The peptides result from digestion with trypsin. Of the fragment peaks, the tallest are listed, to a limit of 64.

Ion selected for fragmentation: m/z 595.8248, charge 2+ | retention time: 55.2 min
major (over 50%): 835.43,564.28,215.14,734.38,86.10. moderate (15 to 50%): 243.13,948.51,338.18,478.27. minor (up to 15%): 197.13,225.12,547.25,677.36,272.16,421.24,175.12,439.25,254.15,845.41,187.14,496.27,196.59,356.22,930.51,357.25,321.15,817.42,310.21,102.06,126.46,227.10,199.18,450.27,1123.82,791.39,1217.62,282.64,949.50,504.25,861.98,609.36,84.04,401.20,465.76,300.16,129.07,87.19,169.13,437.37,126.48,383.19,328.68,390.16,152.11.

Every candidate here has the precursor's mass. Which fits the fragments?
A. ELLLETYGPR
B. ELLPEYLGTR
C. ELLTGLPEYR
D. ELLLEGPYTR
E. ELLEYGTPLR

Choose C, ELLTGLPEYR. Compare the matched b and y ions: 5 for A, 5 for B, 9 for C, 5 for D and 5 for E.

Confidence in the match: 99%
Ions assigned: 175.12 [y_1]; 338.18 [y_2]; 564.28 [y_4]; 677.36 [y_5]; 734.38 [y_6]; 835.43 [y_7]; 948.51 [y_8]; 243.13 [b_2]; 356.22 [b_3]; 321.15 [y_2-NH3]; 547.25 [y_4-NH3]; 817.42 [y_7-H2O]; 930.51 [y_8-H2O]; 465.76 [y_8-H2O^2]; 225.12 [b_2-H2O]; 439.25 [b_4-H2O]; 496.27 [b_5-H2O]; 609.36 [b_6-H2O]; 102.06 [a_1]; 215.14 [a_2]; 227.10 [int(PE)]; 254.15 [int(LTG-H2O)]; 272.16 [int(LTG)]; 390.16 [int(PEY)]; 84.04 [E-H2O immonium]; 86.10 [L/I immonium]